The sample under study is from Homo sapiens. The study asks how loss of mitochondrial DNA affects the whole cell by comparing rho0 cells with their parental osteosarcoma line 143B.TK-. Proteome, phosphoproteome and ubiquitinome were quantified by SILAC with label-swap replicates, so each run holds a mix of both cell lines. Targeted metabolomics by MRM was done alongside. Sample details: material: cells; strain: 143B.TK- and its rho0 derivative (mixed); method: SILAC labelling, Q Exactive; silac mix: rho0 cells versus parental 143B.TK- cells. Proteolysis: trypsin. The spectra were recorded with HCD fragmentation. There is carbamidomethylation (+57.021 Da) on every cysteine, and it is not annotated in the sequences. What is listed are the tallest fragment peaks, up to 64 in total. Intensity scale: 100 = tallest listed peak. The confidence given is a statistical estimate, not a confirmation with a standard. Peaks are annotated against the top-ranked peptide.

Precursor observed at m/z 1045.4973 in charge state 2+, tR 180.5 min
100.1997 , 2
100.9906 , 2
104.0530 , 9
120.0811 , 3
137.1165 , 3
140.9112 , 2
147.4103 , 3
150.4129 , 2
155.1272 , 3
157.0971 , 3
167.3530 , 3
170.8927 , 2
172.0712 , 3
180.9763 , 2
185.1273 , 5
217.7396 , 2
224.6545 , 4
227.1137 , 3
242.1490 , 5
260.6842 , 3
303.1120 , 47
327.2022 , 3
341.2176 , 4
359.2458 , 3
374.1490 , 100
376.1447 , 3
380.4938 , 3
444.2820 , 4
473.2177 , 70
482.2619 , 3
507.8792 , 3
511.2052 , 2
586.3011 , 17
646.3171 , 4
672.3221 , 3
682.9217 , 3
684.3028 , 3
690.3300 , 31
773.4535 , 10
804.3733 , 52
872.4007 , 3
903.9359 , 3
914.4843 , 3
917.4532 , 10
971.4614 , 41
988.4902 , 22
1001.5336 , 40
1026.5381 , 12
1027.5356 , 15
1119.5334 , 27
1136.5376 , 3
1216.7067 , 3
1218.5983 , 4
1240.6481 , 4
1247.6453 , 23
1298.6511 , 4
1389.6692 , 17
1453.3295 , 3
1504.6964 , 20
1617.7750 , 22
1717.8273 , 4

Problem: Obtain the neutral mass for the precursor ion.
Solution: From (m/z − 1.00728) × 2 we get 2088.980 Da.

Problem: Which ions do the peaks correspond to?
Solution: 690.3300: y6, 804.3733: y7 +N, 917.4532: y8 +I, 988.4902: y9 +A, 1119.5334: y10 +M, 1218.5983: y11 +V, 1389.6692: y13 +GN, 1504.6964: y14 +D, 1617.7750: y15 +I, 172.0712: b2 +(carb)-GA, 303.1120: b3 +M, 374.1490: b4 +A, 473.2177: b5 +V, 586.3011: b6 +I, 872.4007: b9 +DGN, 971.4614: b10 +V, 672.3221: y6-H2O, 185.1273: int AI, 104.0530: M immonium

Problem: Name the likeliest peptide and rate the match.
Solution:
1. (carb)-GAMAVIDGNVMAINPSEETK | near certain